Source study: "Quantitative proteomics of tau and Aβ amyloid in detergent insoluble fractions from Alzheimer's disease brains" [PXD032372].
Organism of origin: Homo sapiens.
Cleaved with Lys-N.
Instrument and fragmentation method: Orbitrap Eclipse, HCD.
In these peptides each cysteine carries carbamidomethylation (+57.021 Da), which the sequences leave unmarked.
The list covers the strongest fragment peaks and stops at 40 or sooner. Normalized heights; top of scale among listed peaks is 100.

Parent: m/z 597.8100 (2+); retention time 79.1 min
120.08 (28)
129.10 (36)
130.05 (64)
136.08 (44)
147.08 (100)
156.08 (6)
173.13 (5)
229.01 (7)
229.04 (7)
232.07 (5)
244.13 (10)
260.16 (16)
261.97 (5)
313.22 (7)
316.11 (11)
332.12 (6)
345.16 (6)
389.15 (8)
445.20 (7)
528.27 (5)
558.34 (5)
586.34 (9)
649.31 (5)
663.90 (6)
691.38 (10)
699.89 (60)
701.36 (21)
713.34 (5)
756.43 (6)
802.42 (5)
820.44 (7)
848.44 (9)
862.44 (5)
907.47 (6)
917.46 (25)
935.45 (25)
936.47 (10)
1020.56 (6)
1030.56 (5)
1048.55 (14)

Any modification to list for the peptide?
No.

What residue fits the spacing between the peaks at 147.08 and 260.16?
For a gap of 113.08, the match is leucine or isoleucine (L/I), with residue mass 113.08.

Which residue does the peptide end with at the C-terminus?
Q, glutamine.

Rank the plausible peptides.
* KIACLDFSLQ 99%

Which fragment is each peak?
147.08 = y1, 260.16 = y2, 313.22 = b3, 586.34 = b5, 701.36 = b6, 848.44 = b7, 935.45 = b8, 1048.55 = b9, 130.05 = y1-NH3, 917.46 = b8-H2O, 820.44 = a7, 907.47 = a8, 1020.56 = a9, 232.07 = int AC, 345.16 = int IAC, 389.15 = int CLD, 120.08 = imm F

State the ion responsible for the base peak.
At m/z 147.08: y1, corresponding to the last residue (Q), charge 1+.